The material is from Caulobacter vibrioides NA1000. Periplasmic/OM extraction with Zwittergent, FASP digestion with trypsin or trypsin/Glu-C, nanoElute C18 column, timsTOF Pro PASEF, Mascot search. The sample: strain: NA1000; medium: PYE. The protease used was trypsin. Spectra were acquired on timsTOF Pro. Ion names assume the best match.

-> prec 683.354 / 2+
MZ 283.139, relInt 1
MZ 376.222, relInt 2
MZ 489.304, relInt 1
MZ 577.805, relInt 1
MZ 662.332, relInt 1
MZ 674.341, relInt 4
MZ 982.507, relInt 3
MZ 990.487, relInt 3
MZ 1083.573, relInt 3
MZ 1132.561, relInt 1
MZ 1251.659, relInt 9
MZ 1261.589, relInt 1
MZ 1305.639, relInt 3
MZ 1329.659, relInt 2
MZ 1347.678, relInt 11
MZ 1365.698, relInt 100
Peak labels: p (1365.698) | y13 (1251.659) | p-H2O(2+) (674.341) | y10 (982.507) | b10 (990.487) | y11 (1083.573) | y4 (376.222) | b3 (283.139) | b12 (1132.561) | y5 (489.304) | y12(2+) (577.805)
Ranking:
- NPATGATIEIAASK + a sodium ion in place of a proton (+21.982 Da) (site open) | good
Protein: DNA-binding protein HU (CCNA_02416, A0A0H3CAE3) | Taxon: Caulobacter vibrioides | Precursor neutral mass: 1364.693 Da